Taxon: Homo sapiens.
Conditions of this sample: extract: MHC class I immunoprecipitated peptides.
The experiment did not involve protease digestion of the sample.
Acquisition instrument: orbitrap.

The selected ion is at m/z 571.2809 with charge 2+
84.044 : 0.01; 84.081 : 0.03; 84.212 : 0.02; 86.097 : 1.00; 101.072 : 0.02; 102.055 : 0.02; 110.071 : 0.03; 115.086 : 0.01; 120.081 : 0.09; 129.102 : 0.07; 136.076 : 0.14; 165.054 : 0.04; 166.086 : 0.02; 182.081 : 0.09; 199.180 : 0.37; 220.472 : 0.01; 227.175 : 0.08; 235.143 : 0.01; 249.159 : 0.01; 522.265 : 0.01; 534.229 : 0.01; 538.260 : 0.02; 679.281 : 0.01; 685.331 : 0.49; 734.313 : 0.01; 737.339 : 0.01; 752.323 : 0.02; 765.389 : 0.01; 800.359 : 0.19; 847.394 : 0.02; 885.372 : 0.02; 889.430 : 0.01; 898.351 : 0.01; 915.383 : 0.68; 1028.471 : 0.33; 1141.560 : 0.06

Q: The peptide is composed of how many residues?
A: 9 amino acid residues.

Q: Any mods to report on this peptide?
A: No, there is none to report.

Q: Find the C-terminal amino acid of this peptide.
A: Tyrosine, Y.

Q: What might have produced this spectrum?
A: ILDDFREAY, 0.99

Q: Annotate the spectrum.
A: 84.044 is imm E-H2O, 86.097 is imm L/I, 102.055 is imm E, 120.081 is imm F, 136.076 is imm Y, 182.081 is y1, 199.180 is a2, 227.175 is b2, 534.229 is int(DDFR), 538.260 is y4, 685.331 is y5, 800.359 is y6, 889.430 is b7, 898.351 is y7-NH3, 915.383 is y7, 1028.471 is y8

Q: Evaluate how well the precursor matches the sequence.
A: The m/z should be 571.2798 in theory, so the error is +1.8 ppm.

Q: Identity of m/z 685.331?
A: m/z 685.331 corresponds to y5, i.e. the last 5 residues (FREAY), charge 1+.